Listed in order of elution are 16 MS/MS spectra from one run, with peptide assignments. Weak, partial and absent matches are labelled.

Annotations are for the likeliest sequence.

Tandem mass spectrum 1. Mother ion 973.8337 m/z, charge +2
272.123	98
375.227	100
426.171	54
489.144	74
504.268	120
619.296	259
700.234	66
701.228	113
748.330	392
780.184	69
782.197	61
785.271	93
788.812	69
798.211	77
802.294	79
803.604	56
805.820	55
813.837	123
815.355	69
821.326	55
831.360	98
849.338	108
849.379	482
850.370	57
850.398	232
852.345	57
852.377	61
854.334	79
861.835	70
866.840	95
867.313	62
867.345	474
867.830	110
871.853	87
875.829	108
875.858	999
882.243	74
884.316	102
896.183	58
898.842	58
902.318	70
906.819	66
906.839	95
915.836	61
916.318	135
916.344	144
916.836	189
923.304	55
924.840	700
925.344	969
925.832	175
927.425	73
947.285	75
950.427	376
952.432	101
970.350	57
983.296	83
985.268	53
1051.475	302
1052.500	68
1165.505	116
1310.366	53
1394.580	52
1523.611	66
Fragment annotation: 375.227: y3 | 504.268: y4 | 619.296: y5 | 748.330: y6 | 849.379: y7 | 950.427: y8 | 1051.475: y9 | 1165.505: y10 | 861.835: y14^2 | 896.183: b7 | 831.360: y7-18 | 1394.580: y12-98 | 1523.611: y13-98 | 802.294: y13-18^2 | 798.211: b7-98 | 1310.366: b11-18 | 924.840: precursor-98^2 | 489.144: internal-EDED | 925.344: precursor-98^2 iso1
Rank 1: GS[Phospho]TES[Phospho]C[Carbamidomethyl]NTTTEDEDLK - 70% or GST[Phospho]ES[Phospho]C[Carbamidomethyl]NTTTEDEDLK - 25%
Same sequence; the site is what is uncertain.

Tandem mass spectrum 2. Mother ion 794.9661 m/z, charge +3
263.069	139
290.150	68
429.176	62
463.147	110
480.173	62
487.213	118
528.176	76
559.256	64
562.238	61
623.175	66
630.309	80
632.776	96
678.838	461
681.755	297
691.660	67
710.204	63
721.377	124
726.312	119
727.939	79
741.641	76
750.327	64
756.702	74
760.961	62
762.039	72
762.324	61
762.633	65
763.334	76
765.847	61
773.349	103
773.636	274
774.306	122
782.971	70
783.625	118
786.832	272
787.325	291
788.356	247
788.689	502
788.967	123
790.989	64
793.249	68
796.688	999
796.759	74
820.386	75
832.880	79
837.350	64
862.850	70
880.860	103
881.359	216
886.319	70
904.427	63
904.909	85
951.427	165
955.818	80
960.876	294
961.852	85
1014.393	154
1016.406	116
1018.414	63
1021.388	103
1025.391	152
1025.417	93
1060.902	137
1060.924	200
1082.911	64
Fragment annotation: 681.755: y11^2 | 786.832: y13^2 | 837.350: y14^2 | 880.860: y15^2 | 960.876: y16^2 | 1025.417: y17^2 | 1060.924: y18^2 | 263.069: b2 | 463.147: b4 | 623.175: b5 | 710.204: b6 | 1021.388: b9 | 290.150: y5-98^2 | 632.776: y11-98^2 | 788.356: y14-98^2 | 1016.406: y17-18^2 | 793.249: b7-18 | 762.324: precursor-98^3 | 773.636: precursor-64^3 | 788.967: precursor-18^3 | 881.359: y15^2 iso1
Rank 1: DM[Oxidation]AEC[Carbamidomethyl]STPLPEDC[Carbamidomethyl]SPTHS[Phospho]PR - 60% or DM[Oxidation]AEC[Carbamidomethyl]STPLPEDC[Carbamidomethyl]S[Phospho]PTHSPR - 20% or DM[Oxidation]AEC[Carbamidomethyl]STPLPEDC[Carbamidomethyl]SPT[Phospho]HSPR - 10%
Same sequence; the site is what is uncertain.

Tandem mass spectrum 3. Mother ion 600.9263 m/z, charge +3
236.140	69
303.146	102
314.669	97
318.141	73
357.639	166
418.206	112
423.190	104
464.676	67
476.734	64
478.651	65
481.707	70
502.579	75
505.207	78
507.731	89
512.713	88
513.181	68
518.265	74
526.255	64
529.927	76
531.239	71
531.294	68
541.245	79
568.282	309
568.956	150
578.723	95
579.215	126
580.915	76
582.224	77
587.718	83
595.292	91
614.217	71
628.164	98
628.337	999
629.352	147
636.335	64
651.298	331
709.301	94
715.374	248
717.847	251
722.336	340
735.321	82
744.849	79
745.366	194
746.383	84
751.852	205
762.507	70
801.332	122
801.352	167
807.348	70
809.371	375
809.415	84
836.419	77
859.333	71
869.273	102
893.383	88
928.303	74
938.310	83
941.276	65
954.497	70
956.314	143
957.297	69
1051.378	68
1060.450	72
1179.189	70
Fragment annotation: 418.206: y3 | 531.294: y4 | 628.337: y5 | 314.669: y5^2 | 715.374: y6 | 357.639: b6^2 | 954.497: y9-18 | 869.273: b8-17 | 956.314: b9-17 | 578.723: b11-17^2 | 568.282: precursor-98^3
Rank 1: QPS[Phospho]PSHDGSLSPLQDR - 60% or QPSPS[Phospho]HDGSLSPLQDR - 20% or QPSPSHDGS[Phospho]LSPLQDR - 10%
Same sequence; the site is what is uncertain.

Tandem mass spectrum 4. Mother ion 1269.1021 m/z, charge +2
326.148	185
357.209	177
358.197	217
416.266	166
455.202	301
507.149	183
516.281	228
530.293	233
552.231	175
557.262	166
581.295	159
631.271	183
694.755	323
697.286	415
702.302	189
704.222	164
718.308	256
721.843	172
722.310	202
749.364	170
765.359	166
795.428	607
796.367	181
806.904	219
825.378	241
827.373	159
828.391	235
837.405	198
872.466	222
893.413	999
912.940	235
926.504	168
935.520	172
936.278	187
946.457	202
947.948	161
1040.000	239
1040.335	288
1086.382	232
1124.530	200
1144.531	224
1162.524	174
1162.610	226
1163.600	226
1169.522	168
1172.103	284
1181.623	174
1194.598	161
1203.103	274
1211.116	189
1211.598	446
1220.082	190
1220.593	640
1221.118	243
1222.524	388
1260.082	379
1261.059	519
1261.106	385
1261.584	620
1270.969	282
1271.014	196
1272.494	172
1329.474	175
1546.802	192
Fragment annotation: 530.293: y5 | 697.286: y6 | 796.367: y7 | 893.413: y8 | 828.391: b7 | 795.428: y8-98 | 326.148: b3-18 | 552.231: b5-17 | 1546.802: b14-98 | 1260.082: precursor-18^2
Rank 1: QSQQPMKPIS[Phospho]PVKDPVS[Phospho]PASQK - 55% or QSQQPMKPIS[Phospho]PVKDPVSPAS[Phospho]QK - 5% or something unlisted - 40%
Same sequence; the site is what is uncertain.

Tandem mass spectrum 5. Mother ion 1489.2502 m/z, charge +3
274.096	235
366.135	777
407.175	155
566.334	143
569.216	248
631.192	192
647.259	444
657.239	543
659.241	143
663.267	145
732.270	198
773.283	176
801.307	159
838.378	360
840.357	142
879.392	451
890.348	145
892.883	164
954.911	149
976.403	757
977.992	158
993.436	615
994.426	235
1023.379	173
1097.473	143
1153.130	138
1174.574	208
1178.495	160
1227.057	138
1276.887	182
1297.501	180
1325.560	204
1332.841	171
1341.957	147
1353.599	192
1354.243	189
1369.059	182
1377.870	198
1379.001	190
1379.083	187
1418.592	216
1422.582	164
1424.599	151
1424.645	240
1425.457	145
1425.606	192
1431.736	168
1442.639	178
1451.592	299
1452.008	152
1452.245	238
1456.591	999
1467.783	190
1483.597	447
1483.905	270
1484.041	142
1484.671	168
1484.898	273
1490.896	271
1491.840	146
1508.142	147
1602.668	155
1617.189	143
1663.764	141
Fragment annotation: 879.392: b8 | 993.436: b9 | 647.259: b6-17 | 976.403: b9-17 | 1484.671: b14-17 | 1369.059: b24-17^2 | 1456.591: precursor-98^3 | 1483.597: precursor-17^3
Rank 1: QSGLYDSQNPPTVNNC[Carbamidomethyl]AQDRES[Phospho]PDGSYTEEQSQES[Phospho]EMK - 20% or QSGLYDSQNPPTVNNC[Carbamidomethyl]AQDRESPDGSYTEEQS[Phospho]QES[Phospho]EMK - 10% or QSGLYDSQNPPTVNNC[Carbamidomethyl]AQDRESPDGS[Phospho]YTEEQSQES[Phospho]EMK - 5% or QSGLYDSQNPPTVNNC[Carbamidomethyl]AQDRES[Phospho]PDGSYTEEQS[Phospho]QESEMK - 5% or something unlisted - 60%
Same sequence; the site is what is uncertain.

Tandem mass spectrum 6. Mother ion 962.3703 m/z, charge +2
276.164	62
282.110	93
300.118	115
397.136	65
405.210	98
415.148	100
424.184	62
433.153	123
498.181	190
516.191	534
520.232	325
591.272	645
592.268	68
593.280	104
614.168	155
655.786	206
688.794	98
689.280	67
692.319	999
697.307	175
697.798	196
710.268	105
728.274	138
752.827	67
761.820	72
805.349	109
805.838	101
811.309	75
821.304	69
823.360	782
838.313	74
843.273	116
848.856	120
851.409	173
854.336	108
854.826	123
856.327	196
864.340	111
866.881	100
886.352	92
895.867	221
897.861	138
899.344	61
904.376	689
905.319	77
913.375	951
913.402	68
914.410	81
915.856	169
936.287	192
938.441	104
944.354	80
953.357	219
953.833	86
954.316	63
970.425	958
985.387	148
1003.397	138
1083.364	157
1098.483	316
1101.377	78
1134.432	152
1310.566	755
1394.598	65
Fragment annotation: 276.164: y2 | 405.210: y3 | 520.232: y4 | 591.272: y5 | 692.319: y6 | 823.360: y7 | 970.425: y8 | 1098.483: y9 | 1310.566: y11 | 655.786: y11^2 | 854.336: y14^2 | 433.153: b4 | 614.168: b5 | 954.316: b8 | 1101.377: b9 | 805.349: y7-18 | 697.307: y12-98^2 | 761.820: y13-98^2 | 848.856: y15-98^2 | 415.148: b4-18 | 516.191: b5-98 | 728.274: b7-98 | 856.327: b8-98 | 936.287: b8-18 | 1003.397: b9-98 | 1083.364: b9-18 | 1134.432: b10-98 | 913.375: precursor-98^2 | 953.357: precursor-18^2
Rank 1: ESSET[Phospho]PDQFMTADETR - 98%

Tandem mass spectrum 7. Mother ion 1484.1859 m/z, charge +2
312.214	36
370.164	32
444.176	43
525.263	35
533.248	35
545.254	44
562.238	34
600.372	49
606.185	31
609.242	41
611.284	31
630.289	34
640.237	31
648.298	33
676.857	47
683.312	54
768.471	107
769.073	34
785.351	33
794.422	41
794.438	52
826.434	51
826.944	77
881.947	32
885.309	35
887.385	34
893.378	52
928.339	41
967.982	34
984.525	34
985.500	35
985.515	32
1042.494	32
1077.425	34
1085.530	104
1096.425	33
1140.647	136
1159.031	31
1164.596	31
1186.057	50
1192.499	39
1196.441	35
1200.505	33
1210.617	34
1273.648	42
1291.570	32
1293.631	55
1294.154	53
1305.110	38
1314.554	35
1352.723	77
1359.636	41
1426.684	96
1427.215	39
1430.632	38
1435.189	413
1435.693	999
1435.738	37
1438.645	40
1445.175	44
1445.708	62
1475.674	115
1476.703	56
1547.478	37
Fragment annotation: 600.372: y5 | 768.471: y7 | 1140.647: y10 | 1352.723: y12 | 826.434: y15^2 | 1085.530: y21^2 | 1164.596: y23^2 | 640.237: b6 | 1435.738: y13-18 | 881.947: y16-18^2 | 1435.189: precursor-98^2 | 1475.674: precursor-17^2 | 1435.693: precursor-98^2 iso1
Rank 1: T[Phospho]NSGISSASGGSTEPTTPDSERPAQALLR - 40% or TNS[Phospho]GISSASGGSTEPTTPDSERPAQALLR - 20% or TNSGIS[Phospho]SASGGSTEPTTPDSERPAQALLR - 15% or something unlisted - 25%
Same sequence; the site is what is uncertain.

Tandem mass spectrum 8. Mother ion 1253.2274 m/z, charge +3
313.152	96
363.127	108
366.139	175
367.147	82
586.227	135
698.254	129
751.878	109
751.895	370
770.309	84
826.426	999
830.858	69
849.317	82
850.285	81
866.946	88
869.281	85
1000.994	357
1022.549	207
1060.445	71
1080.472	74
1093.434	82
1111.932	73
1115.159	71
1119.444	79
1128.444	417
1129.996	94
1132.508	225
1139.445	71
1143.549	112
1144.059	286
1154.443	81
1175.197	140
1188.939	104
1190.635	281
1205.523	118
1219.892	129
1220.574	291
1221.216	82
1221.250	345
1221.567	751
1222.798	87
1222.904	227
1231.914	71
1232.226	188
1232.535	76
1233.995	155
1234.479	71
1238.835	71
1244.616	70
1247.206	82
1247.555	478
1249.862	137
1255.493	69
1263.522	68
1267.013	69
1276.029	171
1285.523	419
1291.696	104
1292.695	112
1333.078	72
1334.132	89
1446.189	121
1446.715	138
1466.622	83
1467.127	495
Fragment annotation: 826.426: y8 | 1022.549: y10 | 1190.635: y12 | 1291.696: y13 | 751.895: y15^2 | 1000.994: y20^2 | 1143.549: y23^2 | 1132.508: y33^3 | 1175.197: y34^3 | 363.127: b3 | 1093.434: b10 | 1128.444: b21^2 | 1233.995: b23^2 | 1466.622: b28^2 | 586.227: b6-98 | 770.309: b8-98 | 850.285: b8-18 | 1119.444: b21-18^2 | 1220.574: precursor-98^3 | 1247.206: precursor-18^3 | 1247.555: precursor-17^3 | 313.152: internal-SQP | 1144.059: y23^2 iso1 | 1292.695: y13 iso1
Rank 1: M[Oxidation]SQPGS[Phospho]PSPKTPT[Phospho]PSTPGDTQPNTPAPVPPAEDGIK - 20% or M[Oxidation]SQPGS[Phospho]PSPKT[Phospho]PTPSTPGDTQPNTPAPVPPAEDGIK - 20% or M[Oxidation]SQPGSPS[Phospho]PKTPT[Phospho]PSTPGDTQPNTPAPVPPAEDGIK - 5% or M[Oxidation]SQPGSPS[Phospho]PKT[Phospho]PTPSTPGDTQPNTPAPVPPAEDGIK - 5% or something unlisted - 50%
Same sequence; the site is what is uncertain.

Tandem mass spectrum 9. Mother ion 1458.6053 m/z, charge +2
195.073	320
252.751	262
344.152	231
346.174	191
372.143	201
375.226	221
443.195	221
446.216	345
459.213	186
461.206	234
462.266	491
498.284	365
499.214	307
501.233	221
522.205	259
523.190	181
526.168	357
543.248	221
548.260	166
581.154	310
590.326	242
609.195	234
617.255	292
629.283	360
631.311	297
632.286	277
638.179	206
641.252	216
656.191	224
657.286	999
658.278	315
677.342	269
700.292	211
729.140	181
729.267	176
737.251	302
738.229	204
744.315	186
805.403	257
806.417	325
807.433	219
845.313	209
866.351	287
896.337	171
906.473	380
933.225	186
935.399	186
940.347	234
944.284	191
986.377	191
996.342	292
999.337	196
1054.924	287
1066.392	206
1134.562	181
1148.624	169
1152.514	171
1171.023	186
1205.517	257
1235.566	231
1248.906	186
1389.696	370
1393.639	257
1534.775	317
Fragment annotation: 462.266: y4 | 590.326: y5 | 906.473: y8 | 656.191: b6 | 581.154: b5-18 | 638.179: b6-18 | 657.286: b7-98 | 737.251: b7-18 | 738.229: b7-17 | 744.315: b8-98 | 1205.517: b13-98
Rank 1: S[Phospho]QSSEGVSSLSSSPSNS[Phospho]LETQSQSLSR - 40% or S[Phospho]QSSEGVSSLSSSPS[Phospho]NSLETQSQSLSR - 10% or S[Phospho]QSSEGVSSLSSS[Phospho]PSNSLETQSQSLSR - 10% or SQS[Phospho]SEGVSSLSSSPSNS[Phospho]LETQSQSLSR - 5% or something unlisted - 35%
Same sequence; the site is what is uncertain.

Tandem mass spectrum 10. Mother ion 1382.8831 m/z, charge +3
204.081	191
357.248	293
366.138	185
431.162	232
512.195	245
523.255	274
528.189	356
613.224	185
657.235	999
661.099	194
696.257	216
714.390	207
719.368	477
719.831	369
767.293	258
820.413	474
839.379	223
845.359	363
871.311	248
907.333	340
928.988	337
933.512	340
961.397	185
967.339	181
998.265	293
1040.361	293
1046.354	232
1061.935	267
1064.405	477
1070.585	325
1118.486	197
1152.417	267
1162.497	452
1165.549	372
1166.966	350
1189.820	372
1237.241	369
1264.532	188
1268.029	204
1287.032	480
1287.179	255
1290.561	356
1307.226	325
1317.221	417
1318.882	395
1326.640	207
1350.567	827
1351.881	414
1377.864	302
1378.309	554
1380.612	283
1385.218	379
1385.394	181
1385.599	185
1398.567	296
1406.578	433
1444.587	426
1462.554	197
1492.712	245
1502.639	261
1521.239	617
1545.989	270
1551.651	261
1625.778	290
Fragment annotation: 357.248: y3 | 719.368: y6 | 820.413: y7 | 933.512: y8 | 1406.578: b12
Rank 1: YVESDDEKPLDDETVNEDAS[Phospho]NENS[Phospho]ENDITM[Oxidation]QSLPK - 10% or YVESDDEKPLDDET[Phospho]VNEDAS[Phospho]NENSENDITM[Oxidation]QSLPK - 10% or YVES[Phospho]DDEKPLDDETVNEDAS[Phospho]NENSENDITM[Oxidation]QSLPK - 10% or YVES[Phospho]DDEKPLDDET[Phospho]VNEDASNENSENDITM[Oxidation]QSLPK - 10% or something unlisted - 60%
Same sequence; the site is what is uncertain.

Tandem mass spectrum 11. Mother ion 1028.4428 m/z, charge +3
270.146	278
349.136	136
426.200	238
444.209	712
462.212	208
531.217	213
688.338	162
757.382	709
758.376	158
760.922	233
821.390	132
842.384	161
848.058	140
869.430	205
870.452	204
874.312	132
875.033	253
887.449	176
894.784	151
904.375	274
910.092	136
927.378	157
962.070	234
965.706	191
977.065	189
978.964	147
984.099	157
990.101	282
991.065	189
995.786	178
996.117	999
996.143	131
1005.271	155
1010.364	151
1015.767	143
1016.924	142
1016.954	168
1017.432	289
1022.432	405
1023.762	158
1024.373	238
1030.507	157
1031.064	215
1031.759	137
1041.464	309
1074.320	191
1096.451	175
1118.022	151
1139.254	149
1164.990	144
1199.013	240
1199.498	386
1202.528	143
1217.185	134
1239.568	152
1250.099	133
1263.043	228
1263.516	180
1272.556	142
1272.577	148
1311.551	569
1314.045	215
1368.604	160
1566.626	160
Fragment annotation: 757.382: y7 | 870.452: y8 | 1199.013: y21^2 | 1263.043: y23^2 | 1311.551: y24^2 | 462.212: b5 | 887.449: b10 | 270.146: b3-18 | 444.209: b5-18 | 869.430: b10-18 | 1314.045: b26-98^2 | 995.786: precursor-98^3 | 1022.432: precursor-18^3 | 349.136: internal-SSSS
Rank 1: LSSSSPGATVS[Phospho]PSSS[Phospho]DAEYDKLPDADLAR - 10% or LSSSSPGATVS[Phospho]PS[Phospho]SSDAEYDKLPDADLAR - 10% or LSSSSPGATVS[Phospho]PSSSDAEY[Phospho]DKLPDADLAR - 10% or LSSSSPGATVS[Phospho]PSS[Phospho]SDAEYDKLPDADLAR - 10% or something unlisted - 60%
Same sequence; the site is what is uncertain.

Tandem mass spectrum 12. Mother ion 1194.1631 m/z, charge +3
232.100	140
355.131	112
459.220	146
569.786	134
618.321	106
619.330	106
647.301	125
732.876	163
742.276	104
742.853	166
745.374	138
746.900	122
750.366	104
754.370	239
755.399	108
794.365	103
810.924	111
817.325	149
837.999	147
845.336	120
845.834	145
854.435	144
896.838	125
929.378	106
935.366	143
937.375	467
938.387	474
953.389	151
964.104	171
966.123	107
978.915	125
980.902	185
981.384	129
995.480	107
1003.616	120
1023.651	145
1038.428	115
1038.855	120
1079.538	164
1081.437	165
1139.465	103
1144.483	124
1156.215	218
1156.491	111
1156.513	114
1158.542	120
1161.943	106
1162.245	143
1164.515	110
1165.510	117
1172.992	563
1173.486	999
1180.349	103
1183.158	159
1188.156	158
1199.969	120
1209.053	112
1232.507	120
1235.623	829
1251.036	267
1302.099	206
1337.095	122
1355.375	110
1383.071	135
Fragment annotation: 845.336: y14^2 | 1038.428: y18^2 | 1139.465: y20^2 | 1232.507: y22^2 | 817.325: b7 | 978.915: y17-18^2 | 1188.156: precursor-18^3 | 845.834: y14^2 iso1
Rank 1: TEEVQDDNWGETTTAITGTSEHS[Phospho]IS[Phospho]QEDIAR - 25% or TEEVQDDNWGETTTAITGTS[Phospho]EHSIS[Phospho]QEDIAR - 10% or TEEVQDDNWGETTTAITGTS[Phospho]EHS[Phospho]ISQEDIAR - 10% or something unlisted - 55%
Same sequence; the site is what is uncertain.

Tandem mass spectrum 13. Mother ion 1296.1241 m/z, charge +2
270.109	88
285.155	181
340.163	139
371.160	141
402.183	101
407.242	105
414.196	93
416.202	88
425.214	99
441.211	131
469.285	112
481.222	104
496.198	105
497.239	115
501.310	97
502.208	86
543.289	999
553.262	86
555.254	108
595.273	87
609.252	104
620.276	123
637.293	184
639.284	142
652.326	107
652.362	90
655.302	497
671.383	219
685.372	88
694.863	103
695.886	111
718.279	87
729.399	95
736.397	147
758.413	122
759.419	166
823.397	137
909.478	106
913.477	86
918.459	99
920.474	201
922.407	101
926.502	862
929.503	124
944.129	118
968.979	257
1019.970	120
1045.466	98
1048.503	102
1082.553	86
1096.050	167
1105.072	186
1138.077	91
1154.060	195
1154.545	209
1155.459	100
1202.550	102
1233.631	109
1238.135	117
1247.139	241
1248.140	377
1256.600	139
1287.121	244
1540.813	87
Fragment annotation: 543.289: y5 | 671.383: y6 | 758.413: y7 | 926.502: y9 | 968.979: y19^2 | 1154.060: y23^2 | 285.155: b3 | 497.239: b5 | 655.302: b7 | 823.397: b9 | 909.478: y9-17 | 685.372: y14-98^2 | 1105.072: y23-98^2 | 1202.550: y24-17^2 | 637.293: b7-18 | 918.459: b10-18 | 1247.139: precursor-98^2 | 1287.121: precursor-18^2 | 270.109: internal-PDG
Rank 1: GLNPDGTPALSTLGGFS[Phospho]PASKPSSPR - 85% or something unlisted - 15%

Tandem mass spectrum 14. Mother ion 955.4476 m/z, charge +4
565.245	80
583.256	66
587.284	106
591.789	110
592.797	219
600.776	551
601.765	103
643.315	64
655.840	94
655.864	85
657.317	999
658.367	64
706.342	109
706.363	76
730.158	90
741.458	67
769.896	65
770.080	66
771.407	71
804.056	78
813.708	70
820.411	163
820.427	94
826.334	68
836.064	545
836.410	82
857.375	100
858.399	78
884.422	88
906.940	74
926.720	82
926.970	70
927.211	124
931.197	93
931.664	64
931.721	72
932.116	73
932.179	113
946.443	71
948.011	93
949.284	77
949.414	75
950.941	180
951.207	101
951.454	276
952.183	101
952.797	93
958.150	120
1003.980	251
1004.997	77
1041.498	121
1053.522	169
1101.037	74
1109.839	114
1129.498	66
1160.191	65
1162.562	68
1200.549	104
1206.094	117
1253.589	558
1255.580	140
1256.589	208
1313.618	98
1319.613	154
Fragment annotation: 591.789: y12^2 | 655.840: y13^2 | 769.896: y15^2 | 820.427: y16^2 | 1003.980: y19^2 | 1053.522: y20^2 | 1253.589: y24^2 | 836.064: y24^3 | 884.422: b7 | 1129.498: b9 | 1200.549: b10 | 600.776: b10^2 | 1313.618: b11 | 657.317: b11^2 | 906.940: b16^2 | 1041.498: b19-98^2 | 1206.094: b22-98^2 | 950.941: precursor-18^4 | 951.207: precursor-17^4 | 951.454: precursor-17^4 iso1
Rank 1: KHNLFEDNMALPSESVS[Phospho]SLTDLKPPTGSNQASPAR - 30% or KHNLFEDNMALPSESVSSLTDLKPPTGSNQAS[Phospho]PAR - 25% or KHNLFEDNMALPSESVSS[Phospho]LTDLKPPTGSNQASPAR - 25% or something unlisted - 20%
Same sequence; the site is what is uncertain.

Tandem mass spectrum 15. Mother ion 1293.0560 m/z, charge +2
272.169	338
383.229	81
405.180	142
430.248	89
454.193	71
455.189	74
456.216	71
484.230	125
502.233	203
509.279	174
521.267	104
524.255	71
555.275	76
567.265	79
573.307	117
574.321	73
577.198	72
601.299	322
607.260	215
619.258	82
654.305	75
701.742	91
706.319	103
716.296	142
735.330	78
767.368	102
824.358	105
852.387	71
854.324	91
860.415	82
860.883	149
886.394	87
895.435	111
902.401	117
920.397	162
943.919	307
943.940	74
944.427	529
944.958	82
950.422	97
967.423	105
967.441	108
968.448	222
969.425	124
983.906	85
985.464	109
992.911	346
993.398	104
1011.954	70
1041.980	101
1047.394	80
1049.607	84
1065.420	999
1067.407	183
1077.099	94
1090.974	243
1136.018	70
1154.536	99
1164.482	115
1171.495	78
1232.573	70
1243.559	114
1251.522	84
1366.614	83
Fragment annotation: 272.169: y2 | 607.260: y5 | 854.324: y7 | 1065.420: y9 | 1164.482: y10 | 1251.522: y11 | 860.883: y16^2 | 992.911: y18^2 | 1090.974: y20^2 | 405.180: b4 | 502.233: b5 | 601.299: b6 | 509.279: y5-98 | 967.441: y9-98 | 1047.394: y9-18 | 852.387: y16-17^2 | 943.919: y18-98^2 | 983.906: y18-18^2 | 1041.980: y20-98^2 | 484.230: b5-18 | 767.368: b8-98 | 573.307: a6 | 383.229: internal-VSPV | 944.427: y18-98^2 iso1
Rank 1: SMVSPVPS[Phospho]PTGTISVPNSC[Carbamidomethyl]PAS[Phospho]PR - 85% or something unlisted - 15%

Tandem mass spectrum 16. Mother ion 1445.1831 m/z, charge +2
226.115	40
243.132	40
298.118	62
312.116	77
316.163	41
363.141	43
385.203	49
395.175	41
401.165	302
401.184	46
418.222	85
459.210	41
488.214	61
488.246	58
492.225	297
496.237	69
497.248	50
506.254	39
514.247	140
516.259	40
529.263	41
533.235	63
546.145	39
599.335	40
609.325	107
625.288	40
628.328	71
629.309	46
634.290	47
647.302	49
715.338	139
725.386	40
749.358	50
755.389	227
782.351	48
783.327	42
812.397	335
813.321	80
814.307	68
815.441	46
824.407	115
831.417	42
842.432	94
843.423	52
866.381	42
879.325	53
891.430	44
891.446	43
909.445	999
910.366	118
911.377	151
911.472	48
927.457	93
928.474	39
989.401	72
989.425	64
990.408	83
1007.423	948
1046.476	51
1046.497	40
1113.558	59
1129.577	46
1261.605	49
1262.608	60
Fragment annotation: 418.222: y4 | 813.321: y7 | 910.366: y8 | 1007.423: y9 | 401.165: b4 | 514.247: b5 | 755.389: b7 | 842.432: b8 | 1046.476: b10 | 715.338: y7-98 | 812.397: y8-98 | 909.445: y9-98 | 989.425: y9-18 | 990.408: y9-17 | 312.116: b3-18 | 496.237: b5-18 | 609.325: b6-18 | 824.407: b8-18 | 385.203: internal-AEAL
Rank 1: EAEALLQSM[Oxidation]GLTPESPIVPPPMS[Phospho]PSSK - 85% or something unlisted - 15%

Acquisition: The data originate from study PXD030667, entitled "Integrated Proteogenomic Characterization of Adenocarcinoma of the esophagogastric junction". The sample was obtained from Homo sapiens. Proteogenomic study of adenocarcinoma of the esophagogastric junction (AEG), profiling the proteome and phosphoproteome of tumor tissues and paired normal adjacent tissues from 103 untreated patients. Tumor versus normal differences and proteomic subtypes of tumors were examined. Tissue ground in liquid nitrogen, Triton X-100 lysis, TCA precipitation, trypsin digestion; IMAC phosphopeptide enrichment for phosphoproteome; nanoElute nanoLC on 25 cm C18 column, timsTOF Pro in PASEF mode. Peptides were produced with trypsin as the protease.